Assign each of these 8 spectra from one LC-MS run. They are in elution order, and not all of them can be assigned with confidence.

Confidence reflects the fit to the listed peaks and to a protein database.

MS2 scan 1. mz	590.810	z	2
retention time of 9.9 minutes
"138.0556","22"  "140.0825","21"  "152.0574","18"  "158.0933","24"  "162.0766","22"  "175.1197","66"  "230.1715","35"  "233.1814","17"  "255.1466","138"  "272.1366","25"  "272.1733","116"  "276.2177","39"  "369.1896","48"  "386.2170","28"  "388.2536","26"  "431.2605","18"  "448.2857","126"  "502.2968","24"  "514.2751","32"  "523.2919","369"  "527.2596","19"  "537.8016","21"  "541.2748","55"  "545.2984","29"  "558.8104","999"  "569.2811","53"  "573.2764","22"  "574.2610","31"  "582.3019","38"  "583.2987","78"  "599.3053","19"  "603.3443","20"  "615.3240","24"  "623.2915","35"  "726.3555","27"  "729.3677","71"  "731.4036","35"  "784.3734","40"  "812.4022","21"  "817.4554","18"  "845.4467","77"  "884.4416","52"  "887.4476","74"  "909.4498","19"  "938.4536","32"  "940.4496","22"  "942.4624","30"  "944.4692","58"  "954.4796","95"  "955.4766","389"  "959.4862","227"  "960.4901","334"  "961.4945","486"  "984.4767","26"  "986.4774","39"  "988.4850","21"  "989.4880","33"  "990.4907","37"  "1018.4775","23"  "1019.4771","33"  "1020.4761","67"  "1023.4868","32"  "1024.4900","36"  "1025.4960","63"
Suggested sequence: (tmtpro)-M(ox)NTQNPR 90%
Peak identities: 558.8104 (prec-CH4SO++) | 255.1466 (y2-NH3) | 272.1733 (y2) | 845.4467 (b5-CH4SO) | 729.3677 (y6) | 175.1197 (y1) | 369.1896 (y3-NH3) | 582.3019 (prec-NH3++) | 731.4036 (b4-CH4SO) | 514.2751 (y4) | 386.2170 (y3) | 502.2968 (b2-CH4SO) | 615.3240 (y5) | 158.0933 (y1-NH3) | 988.4850 (b6-H2O) | 603.3443 (b3-CH4SO) | 909.4498 (b5)

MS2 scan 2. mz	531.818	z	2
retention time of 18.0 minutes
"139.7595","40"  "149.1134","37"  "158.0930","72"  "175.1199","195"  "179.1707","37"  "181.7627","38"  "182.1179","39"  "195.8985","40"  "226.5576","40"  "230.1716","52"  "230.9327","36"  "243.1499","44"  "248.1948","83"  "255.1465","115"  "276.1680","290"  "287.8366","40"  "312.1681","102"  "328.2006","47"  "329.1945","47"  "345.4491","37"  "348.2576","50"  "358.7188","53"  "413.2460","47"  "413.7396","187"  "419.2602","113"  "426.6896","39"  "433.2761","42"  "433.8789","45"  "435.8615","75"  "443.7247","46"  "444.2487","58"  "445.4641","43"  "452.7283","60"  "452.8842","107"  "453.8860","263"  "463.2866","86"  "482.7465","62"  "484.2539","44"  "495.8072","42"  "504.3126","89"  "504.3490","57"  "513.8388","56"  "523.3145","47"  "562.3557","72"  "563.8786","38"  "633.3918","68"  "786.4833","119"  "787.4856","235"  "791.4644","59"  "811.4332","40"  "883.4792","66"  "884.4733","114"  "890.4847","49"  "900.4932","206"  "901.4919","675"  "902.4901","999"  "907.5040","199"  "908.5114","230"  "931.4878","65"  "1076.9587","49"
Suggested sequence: (tmtpro)-SAVATGPR 80%
Peak identities: 175.1199 (y1) | 255.1465 (y2-NH3) | 312.1681 (y3-NH3) | 463.2866 (b2) | 158.0930 (y1-NH3) | 562.3557 (b3) | 633.3918 (b4) | 791.4644 (b6) | 329.1945 (y3) | 484.2539 (y5-NH3)

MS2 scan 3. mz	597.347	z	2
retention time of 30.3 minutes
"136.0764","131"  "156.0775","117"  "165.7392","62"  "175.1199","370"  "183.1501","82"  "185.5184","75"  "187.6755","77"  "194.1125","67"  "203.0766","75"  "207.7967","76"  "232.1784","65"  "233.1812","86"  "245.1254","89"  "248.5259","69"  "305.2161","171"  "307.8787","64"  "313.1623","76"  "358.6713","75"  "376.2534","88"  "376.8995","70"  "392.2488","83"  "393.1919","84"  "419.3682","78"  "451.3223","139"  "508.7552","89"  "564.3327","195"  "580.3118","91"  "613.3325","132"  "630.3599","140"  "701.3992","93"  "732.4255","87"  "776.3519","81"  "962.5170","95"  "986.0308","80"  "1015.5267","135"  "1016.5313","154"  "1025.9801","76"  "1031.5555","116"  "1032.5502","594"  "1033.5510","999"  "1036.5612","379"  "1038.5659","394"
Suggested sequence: (tmtpro)-STAPASLSR 80%
Peak identities: 175.1199 (y1) | 564.3327 (b3) | 305.2161 (intact tag) | 630.3599 (y6) | 613.3325 (y6-NH3) | 701.3992 (y7) | 245.1254 (y2-NH3) | 732.4255 (b5) | 392.2488 (b1)

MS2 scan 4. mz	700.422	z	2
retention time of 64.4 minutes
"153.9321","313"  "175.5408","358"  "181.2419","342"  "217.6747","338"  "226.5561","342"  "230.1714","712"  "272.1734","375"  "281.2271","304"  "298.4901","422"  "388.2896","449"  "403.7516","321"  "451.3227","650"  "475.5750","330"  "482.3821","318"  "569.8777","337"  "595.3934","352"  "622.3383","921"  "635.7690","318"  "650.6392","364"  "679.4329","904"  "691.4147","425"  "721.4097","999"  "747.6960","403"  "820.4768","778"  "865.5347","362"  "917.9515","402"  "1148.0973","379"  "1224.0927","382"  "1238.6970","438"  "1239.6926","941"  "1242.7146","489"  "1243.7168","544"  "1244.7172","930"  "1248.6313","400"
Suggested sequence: (tmtpro)-TESVVEK(tmtpro) 60%
Peak identities: 721.4097 (b4) | 622.3383 (b3) | 679.4329 (y3) | 820.4768 (b5) | 451.3227 (y1) | 691.4147 (prec-H2O++) | 865.5347 (y5)

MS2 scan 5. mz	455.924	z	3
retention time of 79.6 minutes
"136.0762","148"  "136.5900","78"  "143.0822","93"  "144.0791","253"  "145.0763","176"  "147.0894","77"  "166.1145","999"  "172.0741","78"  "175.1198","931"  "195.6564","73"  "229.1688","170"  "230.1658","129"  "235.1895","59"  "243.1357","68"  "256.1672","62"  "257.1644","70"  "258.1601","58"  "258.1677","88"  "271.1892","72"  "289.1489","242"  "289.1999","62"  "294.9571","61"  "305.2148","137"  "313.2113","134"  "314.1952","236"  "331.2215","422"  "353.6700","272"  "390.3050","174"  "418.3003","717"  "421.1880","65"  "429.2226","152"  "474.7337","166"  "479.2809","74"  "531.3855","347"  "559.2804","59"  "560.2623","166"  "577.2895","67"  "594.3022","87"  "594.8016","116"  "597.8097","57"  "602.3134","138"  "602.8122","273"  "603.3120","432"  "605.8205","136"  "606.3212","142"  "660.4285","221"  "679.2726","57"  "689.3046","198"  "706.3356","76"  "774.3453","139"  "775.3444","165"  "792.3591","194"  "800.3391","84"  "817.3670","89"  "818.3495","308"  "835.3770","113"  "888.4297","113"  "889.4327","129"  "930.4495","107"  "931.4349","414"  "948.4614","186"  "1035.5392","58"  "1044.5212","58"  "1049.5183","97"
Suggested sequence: (tmtpro)-IIEEMDRR 99%
Peak identities: 166.1145 (y2++) | 175.1198 (y1) | 418.3003 (b1) | 331.2215 (y2) | 931.4349 (y7-NH3) | 531.3855 (b2) | 818.3495 (y6-NH3) | 353.6700 (y5++) | 289.1489 (y4++) | 314.1952 (y2-NH3) | 660.4285 (b3) | 689.3046 (y5-NH3) | 948.4614 (y7) | 390.3050 (a1) | 560.2623 (y4-NH3) | 474.7337 (y7++) | 429.2226 (y3-NH3) | 305.2148 (intact tag) | 313.2113 (y2-H2O) | 835.3770 (y6) | 930.4495 (y7-H2O) | 817.3670 (y6-H2O) | 706.3356 (y5) | 243.1357 (internal IE) | 577.2895 (y4) | 559.2804 (y4-H2O) | 1035.5392 (b6)

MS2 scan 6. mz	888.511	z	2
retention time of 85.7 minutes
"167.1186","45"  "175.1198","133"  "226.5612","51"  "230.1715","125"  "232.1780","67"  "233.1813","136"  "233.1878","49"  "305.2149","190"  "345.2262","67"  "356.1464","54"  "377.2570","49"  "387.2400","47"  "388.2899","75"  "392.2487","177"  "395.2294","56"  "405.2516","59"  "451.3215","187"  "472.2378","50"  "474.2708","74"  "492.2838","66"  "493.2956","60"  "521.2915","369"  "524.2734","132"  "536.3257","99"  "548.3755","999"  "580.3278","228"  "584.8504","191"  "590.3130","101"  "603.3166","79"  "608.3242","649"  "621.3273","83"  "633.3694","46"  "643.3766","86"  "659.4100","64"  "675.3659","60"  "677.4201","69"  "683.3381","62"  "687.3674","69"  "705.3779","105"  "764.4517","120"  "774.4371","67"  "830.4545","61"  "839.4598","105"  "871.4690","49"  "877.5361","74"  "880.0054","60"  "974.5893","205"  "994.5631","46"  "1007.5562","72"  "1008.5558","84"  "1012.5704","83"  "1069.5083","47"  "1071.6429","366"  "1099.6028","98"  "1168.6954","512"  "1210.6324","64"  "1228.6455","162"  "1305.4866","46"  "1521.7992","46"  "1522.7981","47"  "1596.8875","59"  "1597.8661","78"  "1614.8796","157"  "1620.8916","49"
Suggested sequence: (tmtpro)-SESPPPLSEPK(tmtpro) 99%
Peak identities: 548.3755 (y2) | 608.3242 (b3) | 1168.6954 (y8) | 521.2915 (b2) | 1071.6429 (y7) | 580.3278 (a3) | 974.5893 (y6) | 584.8504 (y8++) | 305.2149 (intact tag) | 451.3215 (y1) | 392.2487 (b1) | 1228.6455 (b9) | 524.2734 (internal PPLSE) | 764.4517 (y4) | 705.3779 (b4) | 590.3130 (b3-H2O) | 536.3257 (y7++) | 1099.6028 (b8) | 1012.5704 (b7) | 621.3273 (internal PPPLSE) | 877.5361 (y5) | 677.4201 (y3) | 687.3674 (b4-H2O) | 492.2838 (internal PPPLS) | 659.4100 (y3-H2O) | 1210.6324 (b9-H2O) | 493.2956 (a2) | 880.0054 (prec-NH3++) | 405.2516 (internal PPPL) | 395.2294 (internal PPLS) | 994.5631 (b7-H2O)

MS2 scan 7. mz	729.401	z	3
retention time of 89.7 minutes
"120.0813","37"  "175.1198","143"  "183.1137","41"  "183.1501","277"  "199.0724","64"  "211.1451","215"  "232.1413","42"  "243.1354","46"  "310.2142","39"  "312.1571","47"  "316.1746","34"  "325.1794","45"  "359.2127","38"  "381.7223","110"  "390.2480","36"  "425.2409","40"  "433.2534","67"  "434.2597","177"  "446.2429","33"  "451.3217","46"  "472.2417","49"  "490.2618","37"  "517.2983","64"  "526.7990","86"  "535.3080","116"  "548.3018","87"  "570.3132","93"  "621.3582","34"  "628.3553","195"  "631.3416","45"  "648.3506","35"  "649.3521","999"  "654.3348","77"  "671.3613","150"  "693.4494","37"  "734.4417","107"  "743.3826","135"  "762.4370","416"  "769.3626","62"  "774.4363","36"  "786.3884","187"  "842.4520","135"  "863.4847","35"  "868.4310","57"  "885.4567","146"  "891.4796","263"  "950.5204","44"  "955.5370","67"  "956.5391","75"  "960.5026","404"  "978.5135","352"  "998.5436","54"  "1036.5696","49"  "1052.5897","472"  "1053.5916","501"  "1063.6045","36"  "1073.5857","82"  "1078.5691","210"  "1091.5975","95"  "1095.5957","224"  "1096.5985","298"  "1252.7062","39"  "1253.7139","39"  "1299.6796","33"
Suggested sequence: (tmtpro)-ETQLDEAVGNM(ox)ARK(tmtpro) 40%
Peak identities: 891.4796 (b5) | 434.2597 (b1) | 535.3080 (b2) | 517.2983 (b2-H2O) | 868.4310 (b13++) | 451.3217 (y1) | 863.4847 (a5)

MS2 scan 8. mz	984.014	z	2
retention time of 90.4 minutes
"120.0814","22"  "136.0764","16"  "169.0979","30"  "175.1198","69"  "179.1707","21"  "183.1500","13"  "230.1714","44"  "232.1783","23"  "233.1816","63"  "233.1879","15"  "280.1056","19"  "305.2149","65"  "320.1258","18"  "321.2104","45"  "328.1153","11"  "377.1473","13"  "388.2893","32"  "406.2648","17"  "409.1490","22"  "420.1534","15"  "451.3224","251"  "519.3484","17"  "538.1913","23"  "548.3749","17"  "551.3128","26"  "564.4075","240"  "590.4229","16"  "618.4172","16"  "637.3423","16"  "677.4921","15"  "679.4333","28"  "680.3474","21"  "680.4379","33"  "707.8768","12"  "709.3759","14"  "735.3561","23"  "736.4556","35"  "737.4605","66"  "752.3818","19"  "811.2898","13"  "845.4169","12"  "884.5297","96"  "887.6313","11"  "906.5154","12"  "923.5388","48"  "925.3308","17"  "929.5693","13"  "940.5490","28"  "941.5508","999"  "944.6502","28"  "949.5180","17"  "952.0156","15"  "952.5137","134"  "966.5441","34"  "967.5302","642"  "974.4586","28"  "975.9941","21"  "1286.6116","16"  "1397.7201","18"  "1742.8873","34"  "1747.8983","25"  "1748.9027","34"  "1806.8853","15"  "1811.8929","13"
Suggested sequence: (tmtpro)-TLVM(ox)LDEQGEQLDR 60%
Peak identities: 175.1198 (y1) | 305.2149 (intact tag) | 974.4586 (y8) | 406.2648 (b1) | 519.3484 (b2) | 590.4229 (a3) | 618.4172 (b3) | 952.0156 (prec-CH4SO++) | 929.5693 (b6-CH4SO) | 845.4169 (y7)

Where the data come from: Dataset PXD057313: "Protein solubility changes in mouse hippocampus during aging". The sample derives from Mus musculus. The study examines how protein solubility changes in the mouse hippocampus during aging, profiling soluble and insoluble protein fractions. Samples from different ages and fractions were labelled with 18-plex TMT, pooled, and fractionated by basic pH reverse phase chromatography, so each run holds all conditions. Recorded for this sample: run type: fraction series; material: hippocampus; fraction: 34. The peptides come from proteins digested with trypsin. Fragmentation by HCD; spectra measured on Orbitrap Exploris 480.